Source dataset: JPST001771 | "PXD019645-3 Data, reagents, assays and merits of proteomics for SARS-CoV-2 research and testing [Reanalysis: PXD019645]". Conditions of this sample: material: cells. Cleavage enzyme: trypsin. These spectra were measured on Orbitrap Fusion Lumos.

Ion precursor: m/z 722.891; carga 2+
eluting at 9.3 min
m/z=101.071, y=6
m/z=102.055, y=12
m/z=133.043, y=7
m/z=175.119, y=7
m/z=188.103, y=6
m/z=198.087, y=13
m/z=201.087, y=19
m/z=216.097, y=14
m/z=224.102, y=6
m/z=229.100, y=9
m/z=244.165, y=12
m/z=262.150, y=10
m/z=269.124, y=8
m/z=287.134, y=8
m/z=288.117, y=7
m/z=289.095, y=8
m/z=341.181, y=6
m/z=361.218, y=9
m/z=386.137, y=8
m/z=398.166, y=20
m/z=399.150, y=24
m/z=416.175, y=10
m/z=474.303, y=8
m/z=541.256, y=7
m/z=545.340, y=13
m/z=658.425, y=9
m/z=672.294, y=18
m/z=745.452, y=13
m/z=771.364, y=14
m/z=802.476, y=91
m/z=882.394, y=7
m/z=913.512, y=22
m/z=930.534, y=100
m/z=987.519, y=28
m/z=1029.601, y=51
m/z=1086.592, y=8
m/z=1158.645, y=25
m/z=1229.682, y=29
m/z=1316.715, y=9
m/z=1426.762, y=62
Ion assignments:
  175.119 y(1)
  262.150 y(2)
  361.218 y(3)
  474.303 y(4)
  545.340 y(5)
  658.425 y(6)
  745.452 y(7)
  802.476 y(8)
  930.534 y(9)
  1029.601 y(10)
  1158.645 y(11)
  1229.682 y(12)
  1316.715 y(13)
  216.097 b(2)
  287.134 b(3)
  416.175 b(4)
  913.512 y(9)-NH3
  198.087 b(2)-H2O
  269.124 b(3)-H2O
  398.166 b(4)-H2O
  399.150 b(4)-NH3
  101.071 a(1)
  188.103 a(2)
  201.087 internal AE
  288.117 internal SAE
  102.055 imm. E
Match: QSAEVQGSLALVSR [very strong, 99%]
Modifications: none
Chemical formula: C60H105N19O22
Cleavages seen: 13 of 13
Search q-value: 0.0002
Observed mass: 1443.767 Da
Order taken from the database: none